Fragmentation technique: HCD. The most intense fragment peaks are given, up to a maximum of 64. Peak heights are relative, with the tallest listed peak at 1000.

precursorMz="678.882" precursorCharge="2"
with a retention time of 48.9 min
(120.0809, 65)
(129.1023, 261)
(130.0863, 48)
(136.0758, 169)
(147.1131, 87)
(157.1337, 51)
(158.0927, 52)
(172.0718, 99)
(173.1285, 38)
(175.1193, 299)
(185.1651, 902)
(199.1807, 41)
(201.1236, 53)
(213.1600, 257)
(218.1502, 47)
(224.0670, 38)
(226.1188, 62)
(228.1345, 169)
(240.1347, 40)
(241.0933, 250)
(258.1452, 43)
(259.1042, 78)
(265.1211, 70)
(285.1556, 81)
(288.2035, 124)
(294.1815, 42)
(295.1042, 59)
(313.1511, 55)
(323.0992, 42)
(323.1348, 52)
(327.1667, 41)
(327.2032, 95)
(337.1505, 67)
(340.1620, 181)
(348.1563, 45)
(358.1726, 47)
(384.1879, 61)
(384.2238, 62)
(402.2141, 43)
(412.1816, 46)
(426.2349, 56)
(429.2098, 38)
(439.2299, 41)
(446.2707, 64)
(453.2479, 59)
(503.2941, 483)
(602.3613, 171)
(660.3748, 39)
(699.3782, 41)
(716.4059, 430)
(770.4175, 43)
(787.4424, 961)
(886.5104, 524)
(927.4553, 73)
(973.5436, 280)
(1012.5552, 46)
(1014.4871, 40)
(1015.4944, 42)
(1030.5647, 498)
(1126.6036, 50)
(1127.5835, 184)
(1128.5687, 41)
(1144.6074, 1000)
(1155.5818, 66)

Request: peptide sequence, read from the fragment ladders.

Precursor at m/z 678.882 and 2+, hence neutral mass 1355.749 Da.

Reading the y ions from the C-terminus, with water plus a proton (19.018) as the start:
y1 175.1193: +156.1015 = R
y2 288.2035: +113.0842 = L/I
y4 446.2707: +158.0672 = perhaps A + S, or G + T (order unknown)
y5 503.2941: +57.0234 = G
y6 602.3613: +99.0672 = V
y7 716.4059: +114.0446 = N
y8 787.4424: +71.0365 = A
y9 886.5104: +99.0680 = V
y10 973.5436: +87.0332 = S
y11 1030.5647: +57.0211 = G
y12 1144.6074: +114.0427 = N
Remaining mass between the last y ion and MH+: 212.15 = perhaps L/I + V (order unknown)

Reading the b ions from the N-terminus, with a proton (1.007) as the start:
b2 213.1600: +212.1527 = perhaps L/I + V (order unknown)
b3 327.2032: +114.0432 = N
b4 384.2238: +57.0206 = G

The steps fix <212.1527>NGSVANVG<158.0672>LR, where a mass stands for residues that they leave open. L is written for L/I.

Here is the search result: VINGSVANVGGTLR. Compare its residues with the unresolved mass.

212.1527: VI, 212.152 by calculation
158.0672: GT, 158.069 by calculation
Calculated mass 1355.752 Da; observed 1355.749 Da.

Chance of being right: 99%
Ion assignments:
158.0927,y1-NH3+
172.0718,int(NG)
175.1193,y1+
185.1651,a2+
213.1600,b2+
228.1345,int(IN)
240.1347,int(SVA-H2O)
241.0933,int(NGS-H2O)
258.1452,int(SVA)
259.1042,int(NGS)
285.1556,int(ING)
288.2035,y2+
327.2032,b3+
358.1726,int(NGSV)
384.2238,b4+
446.2707,y4+
453.2479,b5-H2O+
503.2941,y5+
602.3613,y6+
699.3782,y7-NH3+
716.4059,y7+
770.4175,y8-NH3+
787.4424,y8+
886.5104,y9+
973.5436,y10+
1012.5552,y11-H2O+
1030.5647,y11+
1126.6036,y12-H2O+
1127.5835,y12-NH3+
1144.6074,y12+